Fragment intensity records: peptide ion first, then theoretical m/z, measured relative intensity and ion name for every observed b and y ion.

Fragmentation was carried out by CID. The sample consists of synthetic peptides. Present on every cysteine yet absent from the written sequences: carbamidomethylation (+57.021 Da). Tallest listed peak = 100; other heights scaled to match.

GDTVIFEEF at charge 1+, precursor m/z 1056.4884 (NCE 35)
373.172 3 b4
424.171 3 y3
486.256 14 b5
571.240 15 y4
633.324 19 b6
684.324 11 y5
762.367 39 b7
783.392 1 y6
891.409 100 b8

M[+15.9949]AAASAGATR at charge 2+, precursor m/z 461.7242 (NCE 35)
175.119 5 y1
219.080 59 b2
276.167 9 y2
290.117 42 b3
347.204 4 y3
361.154 33 b4
388.206 3 y9++
404.225 38 y4
448.186 16 b5
475.262 18 y5
519.223 9 b6
562.294 72 y6
576.245 4 b7
633.331 100 y7
647.282 3 b8
704.369 57 y8
748.329 2 b9
775.406 2 y9

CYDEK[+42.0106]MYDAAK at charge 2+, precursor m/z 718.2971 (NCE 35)
218.150 3 y2
289.187 11 y3
324.101 16 b2
349.663 2 y6++
404.214 26 y4
434.715 1 y7++
439.128 21 b3
499.237 1 y8++
556.750 3 y9++
567.277 51 y5
568.171 22 b4
574.207 1 b8++
609.726 3 b9++
638.282 4 y10++
645.244 3 b10++
698.318 50 y6
738.276 10 b5
868.423 48 y7
869.317 20 b6
997.466 30 y8
1032.380 15 b7
1112.493 100 y9
1147.407 12 b8
1218.444 7 b9
1275.556 2 y10
1289.481 17 b10

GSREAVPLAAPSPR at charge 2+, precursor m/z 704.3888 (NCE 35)
272.172 4 y2
301.162 9 b3
430.204 6 b4
441.246 2 b9++
456.257 14 y4
501.242 6 b5
527.294 8 y5
598.331 6 y6
600.310 20 b6
632.362 3 y12++
697.363 1 b7
711.415 2 y7
808.468 100 y8
810.447 7 b8
881.484 13 b9
907.536 14 y9
952.521 38 b10
978.573 20 y10
1107.616 24 y11
1136.606 7 b12
1233.659 2 b13